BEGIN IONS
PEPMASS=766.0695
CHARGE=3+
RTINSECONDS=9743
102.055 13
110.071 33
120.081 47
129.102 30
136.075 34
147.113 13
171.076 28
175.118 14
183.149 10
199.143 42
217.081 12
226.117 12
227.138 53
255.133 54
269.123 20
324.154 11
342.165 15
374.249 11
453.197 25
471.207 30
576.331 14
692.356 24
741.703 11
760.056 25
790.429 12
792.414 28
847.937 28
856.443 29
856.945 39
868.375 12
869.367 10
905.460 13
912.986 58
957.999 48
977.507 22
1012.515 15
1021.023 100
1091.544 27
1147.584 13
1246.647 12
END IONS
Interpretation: NGPLPEGAYVYYGVLTIDKAR
Estimated confidence: 0.60
Competing matches: another sequence or form 0.40
Neutral mass: 2295.187 Da
Peak annotations: 175.118 -> y1, 374.249 -> y3, 957.999 -> y17^2+, 269.123 -> b3, 760.056 -> p-18^3+, 102.055 -> immonium E, 136.075 -> immonium Y

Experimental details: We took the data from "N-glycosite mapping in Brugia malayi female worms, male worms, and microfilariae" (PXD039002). Sample from Brugia malayi. Experimental condition: material: whole worms; time: adult male; treatment: PNGase F deglycosylation in 18O water; extract: total tryptic peptides (no enrichment). The digesting enzyme was trypsin. Data were collected on Q Exactive.